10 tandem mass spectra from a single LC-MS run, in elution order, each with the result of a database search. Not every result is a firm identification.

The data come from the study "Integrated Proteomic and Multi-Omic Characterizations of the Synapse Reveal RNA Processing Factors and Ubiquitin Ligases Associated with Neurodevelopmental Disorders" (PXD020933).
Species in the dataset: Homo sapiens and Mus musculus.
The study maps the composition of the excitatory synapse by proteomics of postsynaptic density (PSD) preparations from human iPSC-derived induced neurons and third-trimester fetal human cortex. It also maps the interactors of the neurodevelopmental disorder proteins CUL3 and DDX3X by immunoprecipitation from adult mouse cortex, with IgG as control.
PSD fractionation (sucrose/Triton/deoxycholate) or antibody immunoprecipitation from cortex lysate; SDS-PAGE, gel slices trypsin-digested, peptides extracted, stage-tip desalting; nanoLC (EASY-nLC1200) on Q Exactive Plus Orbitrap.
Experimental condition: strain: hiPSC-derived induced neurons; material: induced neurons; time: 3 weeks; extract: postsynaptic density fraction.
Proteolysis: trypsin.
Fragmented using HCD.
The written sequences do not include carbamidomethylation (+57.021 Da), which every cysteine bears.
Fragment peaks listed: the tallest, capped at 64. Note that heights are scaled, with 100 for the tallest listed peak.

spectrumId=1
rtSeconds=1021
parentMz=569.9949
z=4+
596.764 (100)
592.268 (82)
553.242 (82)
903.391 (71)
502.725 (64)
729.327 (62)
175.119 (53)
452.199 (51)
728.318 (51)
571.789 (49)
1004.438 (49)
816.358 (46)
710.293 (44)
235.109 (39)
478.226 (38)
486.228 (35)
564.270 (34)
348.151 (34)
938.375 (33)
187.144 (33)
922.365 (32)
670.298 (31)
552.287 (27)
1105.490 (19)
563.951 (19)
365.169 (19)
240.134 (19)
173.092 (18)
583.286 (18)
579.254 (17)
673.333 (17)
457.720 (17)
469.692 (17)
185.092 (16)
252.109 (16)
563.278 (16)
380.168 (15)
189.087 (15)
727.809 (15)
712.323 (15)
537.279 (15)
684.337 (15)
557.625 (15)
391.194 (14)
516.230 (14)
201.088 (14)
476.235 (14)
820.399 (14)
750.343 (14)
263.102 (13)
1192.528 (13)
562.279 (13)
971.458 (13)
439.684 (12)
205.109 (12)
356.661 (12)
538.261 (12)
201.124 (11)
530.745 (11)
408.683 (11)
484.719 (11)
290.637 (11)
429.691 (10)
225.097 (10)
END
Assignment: MPHNQSQDFSTTSSHNSSER, 99%
Annotated peaks: 175.119 -> y1 | 189.087 -> ST internal | 225.097 -> SH internal | 235.109 -> FS internal | 252.109 -> HN internal | 263.102 -> DF internal | 348.151 -> b6 2+ | 365.169 -> y6 2+ | 380.168 -> HNQ internal | 391.194 -> y3 | 408.683 -> y7 2+ | 452.199 -> y8 2+ | 469.692 -> b8 2+ | 478.226 -> y4 | 502.725 -> y9 2+ | 553.242 -> y10 2+ | 592.268 -> y5 | 596.764 -> y11 2+ | 670.298 -> y12 2+ | 727.809 -> y13 2+ | 729.327 -> y6 | 816.358 -> y7 | 903.391 -> y8 | 938.375 -> b8 | 1004.438 -> y9 | 1105.490 -> y10 | 1192.528 -> y11

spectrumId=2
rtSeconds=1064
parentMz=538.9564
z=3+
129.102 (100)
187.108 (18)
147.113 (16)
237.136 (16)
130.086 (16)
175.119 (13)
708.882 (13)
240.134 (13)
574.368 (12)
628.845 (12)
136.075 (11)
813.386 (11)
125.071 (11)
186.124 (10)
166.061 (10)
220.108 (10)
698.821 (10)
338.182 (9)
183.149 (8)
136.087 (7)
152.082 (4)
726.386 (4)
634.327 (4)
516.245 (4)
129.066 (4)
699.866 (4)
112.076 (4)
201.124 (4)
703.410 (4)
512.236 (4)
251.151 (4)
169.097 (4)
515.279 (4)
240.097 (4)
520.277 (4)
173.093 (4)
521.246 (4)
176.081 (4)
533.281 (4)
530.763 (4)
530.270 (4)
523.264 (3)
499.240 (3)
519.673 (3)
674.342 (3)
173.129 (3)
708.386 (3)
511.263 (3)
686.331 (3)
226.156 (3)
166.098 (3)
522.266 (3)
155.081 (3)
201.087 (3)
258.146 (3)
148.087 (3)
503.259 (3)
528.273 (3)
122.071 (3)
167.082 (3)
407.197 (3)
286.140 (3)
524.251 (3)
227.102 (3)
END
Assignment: AQAREEQVEGTIKR, 90%
Annotated peaks: 175.119 -> y1 | 407.197 -> b7 2+ | 515.279 -> y13 3+ | 533.281 -> precursor-NH3 3+ | 574.368 -> y5 | 699.866 -> y12-NH3 2+ | 703.410 -> y6 | 708.386 -> y12 2+ | 813.386 -> b7

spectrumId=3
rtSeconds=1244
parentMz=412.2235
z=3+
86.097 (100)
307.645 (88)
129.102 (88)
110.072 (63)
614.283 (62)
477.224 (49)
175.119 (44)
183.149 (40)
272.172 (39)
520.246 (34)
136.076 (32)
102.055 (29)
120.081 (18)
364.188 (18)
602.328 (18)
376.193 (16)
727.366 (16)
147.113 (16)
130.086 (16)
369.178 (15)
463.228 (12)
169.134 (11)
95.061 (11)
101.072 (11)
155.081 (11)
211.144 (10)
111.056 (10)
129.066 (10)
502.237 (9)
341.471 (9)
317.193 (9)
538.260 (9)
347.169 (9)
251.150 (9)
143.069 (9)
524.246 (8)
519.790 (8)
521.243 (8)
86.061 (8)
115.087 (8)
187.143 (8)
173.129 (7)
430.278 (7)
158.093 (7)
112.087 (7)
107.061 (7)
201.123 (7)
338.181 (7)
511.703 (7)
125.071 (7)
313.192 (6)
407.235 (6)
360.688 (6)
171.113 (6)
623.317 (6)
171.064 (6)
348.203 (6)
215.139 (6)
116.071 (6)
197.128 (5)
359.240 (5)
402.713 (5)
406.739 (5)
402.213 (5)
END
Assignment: KVGPGYLGSGGSR, 90%
Annotated peaks: 86.097 -> Imm-L/I | 112.087 -> Imm-R-NH3 | 136.076 -> Imm-Y | 158.093 -> y1-NH3 | 175.119 -> y1 | 211.144 -> b2-NH3 | 376.193 -> y4 | 463.228 -> y5 | 502.237 -> y6-H2O | 520.246 -> y6 | 602.328 -> b6

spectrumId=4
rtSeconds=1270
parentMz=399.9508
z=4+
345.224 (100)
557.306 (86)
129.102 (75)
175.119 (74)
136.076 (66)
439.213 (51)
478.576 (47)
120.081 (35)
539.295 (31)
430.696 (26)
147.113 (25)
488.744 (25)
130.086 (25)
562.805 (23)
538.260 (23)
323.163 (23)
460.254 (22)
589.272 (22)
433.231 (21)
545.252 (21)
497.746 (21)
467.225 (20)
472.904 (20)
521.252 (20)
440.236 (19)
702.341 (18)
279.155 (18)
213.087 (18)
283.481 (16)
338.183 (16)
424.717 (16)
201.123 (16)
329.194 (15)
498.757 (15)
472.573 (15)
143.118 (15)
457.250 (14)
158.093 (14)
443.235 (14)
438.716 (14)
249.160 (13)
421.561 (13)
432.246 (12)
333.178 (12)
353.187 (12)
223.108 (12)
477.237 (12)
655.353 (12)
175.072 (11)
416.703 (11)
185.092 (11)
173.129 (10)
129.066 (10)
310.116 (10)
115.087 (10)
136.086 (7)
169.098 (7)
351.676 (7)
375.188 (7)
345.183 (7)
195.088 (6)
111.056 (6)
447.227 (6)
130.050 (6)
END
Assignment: VDGHKDIQM[Oxidation]PDGIR, 90%
Annotated peaks: 158.093 -> y1-NH3 | 175.119 -> y1 | 279.155 -> y5 2+ | 310.116 -> DGH internal | 345.224 -> y3 | 416.703 -> y7 2+ | 438.716 -> b8-NH3 2+ | 447.227 -> b8 2+ | 460.254 -> y4 | 539.295 -> y5-H2O | 557.306 -> y5

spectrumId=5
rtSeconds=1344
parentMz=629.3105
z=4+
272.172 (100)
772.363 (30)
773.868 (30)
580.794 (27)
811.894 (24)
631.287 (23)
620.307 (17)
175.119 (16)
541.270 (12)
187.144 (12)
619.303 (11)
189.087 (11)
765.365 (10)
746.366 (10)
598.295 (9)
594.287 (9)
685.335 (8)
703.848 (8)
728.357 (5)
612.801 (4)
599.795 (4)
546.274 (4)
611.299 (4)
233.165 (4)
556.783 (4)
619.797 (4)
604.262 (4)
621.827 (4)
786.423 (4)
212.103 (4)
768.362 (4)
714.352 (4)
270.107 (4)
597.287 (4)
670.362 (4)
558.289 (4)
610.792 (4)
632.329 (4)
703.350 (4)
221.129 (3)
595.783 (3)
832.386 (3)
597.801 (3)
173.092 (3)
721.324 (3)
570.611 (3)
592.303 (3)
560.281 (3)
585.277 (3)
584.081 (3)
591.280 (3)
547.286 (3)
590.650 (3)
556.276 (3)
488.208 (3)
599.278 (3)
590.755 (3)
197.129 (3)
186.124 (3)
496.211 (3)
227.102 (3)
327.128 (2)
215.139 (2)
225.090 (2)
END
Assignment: TSSEKVNPESSGKTNPVSSGPGDPR, 90%
Annotated peaks: 175.119 -> y1 | 186.124 -> GK internal | 189.087 -> b2 | 197.129 -> PV internal | 212.103 -> NP internal | 227.102 -> PE internal | 270.107 -> PGD internal | 272.172 -> y2 | 327.128 -> GPGD internal | 541.270 -> y5 | 598.295 -> y6 | 632.329 -> b6 | 685.335 -> y7 | 728.357 -> y15 2+ | 746.366 -> b7 | 765.365 -> b15-NH3 2+ | 772.363 -> y8 | 773.868 -> b15 2+

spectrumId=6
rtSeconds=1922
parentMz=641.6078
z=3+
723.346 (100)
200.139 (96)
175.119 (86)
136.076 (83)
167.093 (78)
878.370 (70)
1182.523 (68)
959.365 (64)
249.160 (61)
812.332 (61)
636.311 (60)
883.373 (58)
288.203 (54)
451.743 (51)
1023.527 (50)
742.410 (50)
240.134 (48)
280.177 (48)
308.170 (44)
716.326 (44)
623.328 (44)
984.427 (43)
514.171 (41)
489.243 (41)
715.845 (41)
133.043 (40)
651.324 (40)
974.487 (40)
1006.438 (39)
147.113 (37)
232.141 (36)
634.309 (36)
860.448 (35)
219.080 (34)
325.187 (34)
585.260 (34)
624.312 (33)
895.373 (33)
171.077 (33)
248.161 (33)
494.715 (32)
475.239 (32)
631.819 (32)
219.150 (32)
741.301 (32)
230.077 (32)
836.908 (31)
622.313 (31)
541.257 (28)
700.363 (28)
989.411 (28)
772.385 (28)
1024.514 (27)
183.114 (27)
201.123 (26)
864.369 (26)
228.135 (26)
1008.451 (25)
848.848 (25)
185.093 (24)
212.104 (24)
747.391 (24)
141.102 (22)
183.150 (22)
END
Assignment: NLCTHDPTTCSFQEGR, 99%
Annotated peaks: 133.043 -> Imm-C(cam) | 175.119 -> y1 | 200.139 -> a2 | 228.135 -> b2 | 232.141 -> y2 | 489.243 -> y4 | 514.171 -> CTHD internal | 636.311 -> y5 | 723.346 -> y6 | 741.301 -> b6 | 883.373 -> y7 | 984.427 -> y8 | 1182.523 -> y10

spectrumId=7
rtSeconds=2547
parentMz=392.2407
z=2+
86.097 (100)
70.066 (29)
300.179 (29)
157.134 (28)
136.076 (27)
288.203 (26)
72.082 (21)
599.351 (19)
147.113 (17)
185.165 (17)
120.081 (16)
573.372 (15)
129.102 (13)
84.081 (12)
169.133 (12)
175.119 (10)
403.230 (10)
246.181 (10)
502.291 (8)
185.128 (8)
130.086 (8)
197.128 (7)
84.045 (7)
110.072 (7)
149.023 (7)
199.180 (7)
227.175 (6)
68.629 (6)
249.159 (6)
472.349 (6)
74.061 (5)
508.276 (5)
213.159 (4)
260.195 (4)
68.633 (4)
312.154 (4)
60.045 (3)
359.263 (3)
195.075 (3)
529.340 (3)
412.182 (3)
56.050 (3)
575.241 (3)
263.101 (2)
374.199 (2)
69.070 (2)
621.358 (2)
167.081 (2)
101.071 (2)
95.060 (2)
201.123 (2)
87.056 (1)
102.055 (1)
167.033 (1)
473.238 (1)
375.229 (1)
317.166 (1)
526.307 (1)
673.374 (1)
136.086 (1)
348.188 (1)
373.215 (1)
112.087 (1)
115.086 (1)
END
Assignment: ALPVDLR, 85%
Annotated peaks: 70.066 -> Imm-P | 72.082 -> Imm-V | 86.097 -> Imm-L/I | 112.087 -> Imm-R-NH3 | 157.134 -> a2 | 169.133 -> PV-CO internal | 175.119 -> y1 | 185.128 -> b2 | 197.128 -> PV internal | 288.203 -> y2 | 300.179 -> y5 2+ | 312.154 -> PVD internal | 403.230 -> y3 | 599.351 -> y5

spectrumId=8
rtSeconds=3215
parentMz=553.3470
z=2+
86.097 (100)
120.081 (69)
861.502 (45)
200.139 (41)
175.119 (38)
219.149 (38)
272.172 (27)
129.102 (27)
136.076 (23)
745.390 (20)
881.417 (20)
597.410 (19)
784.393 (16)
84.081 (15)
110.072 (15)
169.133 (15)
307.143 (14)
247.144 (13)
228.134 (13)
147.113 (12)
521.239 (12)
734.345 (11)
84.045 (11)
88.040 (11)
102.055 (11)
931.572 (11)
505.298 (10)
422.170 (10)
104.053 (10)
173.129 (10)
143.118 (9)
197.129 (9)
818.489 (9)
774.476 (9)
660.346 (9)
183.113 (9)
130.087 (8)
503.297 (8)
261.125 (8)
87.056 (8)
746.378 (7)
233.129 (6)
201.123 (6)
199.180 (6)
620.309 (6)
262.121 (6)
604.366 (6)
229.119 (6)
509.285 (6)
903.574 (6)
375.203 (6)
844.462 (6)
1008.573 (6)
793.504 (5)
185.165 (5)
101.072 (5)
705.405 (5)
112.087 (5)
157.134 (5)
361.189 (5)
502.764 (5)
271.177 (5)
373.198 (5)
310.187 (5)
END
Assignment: [Gln->pyro-Glu]-QALGRPVLLR, 90%
Annotated peaks: 84.045 -> a1 | 86.097 -> Imm-L/I | 101.072 -> Imm-Q | 112.087 -> Imm-R-NH3 | 175.119 -> y1 | 271.177 -> y2-NH3 | 509.285 -> b5 | 597.410 -> y5 | 705.405 -> b7 | 793.504 -> y7-NH3 | 818.489 -> b8 | 903.574 -> a9 | 931.572 -> b9

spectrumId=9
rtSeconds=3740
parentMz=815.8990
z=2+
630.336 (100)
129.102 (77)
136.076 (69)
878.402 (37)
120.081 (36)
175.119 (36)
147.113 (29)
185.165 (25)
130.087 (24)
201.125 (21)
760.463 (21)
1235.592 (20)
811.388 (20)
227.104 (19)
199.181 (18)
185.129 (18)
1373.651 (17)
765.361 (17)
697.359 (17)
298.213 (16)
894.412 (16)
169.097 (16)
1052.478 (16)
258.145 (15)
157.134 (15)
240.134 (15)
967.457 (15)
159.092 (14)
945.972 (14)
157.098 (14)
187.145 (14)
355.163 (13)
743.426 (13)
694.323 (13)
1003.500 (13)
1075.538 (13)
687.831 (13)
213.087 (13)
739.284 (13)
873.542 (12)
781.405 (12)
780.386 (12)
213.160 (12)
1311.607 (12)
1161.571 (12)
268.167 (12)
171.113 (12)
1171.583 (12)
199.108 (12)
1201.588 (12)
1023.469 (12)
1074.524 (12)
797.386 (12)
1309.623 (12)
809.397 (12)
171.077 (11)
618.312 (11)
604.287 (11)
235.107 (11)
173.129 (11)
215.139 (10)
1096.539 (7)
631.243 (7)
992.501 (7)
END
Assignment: GVTPDSAEMLPPNFR, 99%
Annotated peaks: 120.081 -> Imm-F | 129.102 -> a2 | 157.098 -> b2 | 175.119 -> y1 | 240.134 -> b3-H2O | 258.145 -> b3 | 630.336 -> y5 | 631.243 -> PDSAEM internal | 743.426 -> y6 | 1003.500 -> y8 | 1161.571 -> y10 | 1309.623 -> b13 | 1373.651 -> y12

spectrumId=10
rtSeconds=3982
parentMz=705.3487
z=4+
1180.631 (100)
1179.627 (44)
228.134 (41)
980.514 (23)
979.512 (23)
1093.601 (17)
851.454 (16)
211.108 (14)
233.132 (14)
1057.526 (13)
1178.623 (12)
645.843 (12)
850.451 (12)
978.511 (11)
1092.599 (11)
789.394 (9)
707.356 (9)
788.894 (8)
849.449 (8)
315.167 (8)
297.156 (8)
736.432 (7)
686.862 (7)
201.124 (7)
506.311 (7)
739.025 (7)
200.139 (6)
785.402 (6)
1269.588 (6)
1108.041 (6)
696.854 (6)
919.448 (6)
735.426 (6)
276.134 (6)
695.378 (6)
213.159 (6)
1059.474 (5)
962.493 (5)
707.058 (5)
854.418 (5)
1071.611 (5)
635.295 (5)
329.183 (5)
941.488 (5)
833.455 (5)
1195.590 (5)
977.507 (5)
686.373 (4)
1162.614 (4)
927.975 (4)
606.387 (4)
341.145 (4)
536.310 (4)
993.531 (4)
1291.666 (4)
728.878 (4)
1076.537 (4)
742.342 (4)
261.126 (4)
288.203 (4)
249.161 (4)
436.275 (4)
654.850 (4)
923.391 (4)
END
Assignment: INFQTPGM[Oxidation]LSHPPIPIADMAEHTER, 60%
Annotated peaks: 200.139 -> a2 | 211.108 -> b2-NH3 | 228.134 -> b2 | 635.295 -> y11 2+ | 739.025 -> y20 3+ | 742.342 -> y6 | 788.894 -> y14 2+ | 789.394 -> y14 2+ M+1 | 1108.041 -> y20 2+ | 1269.588 -> y11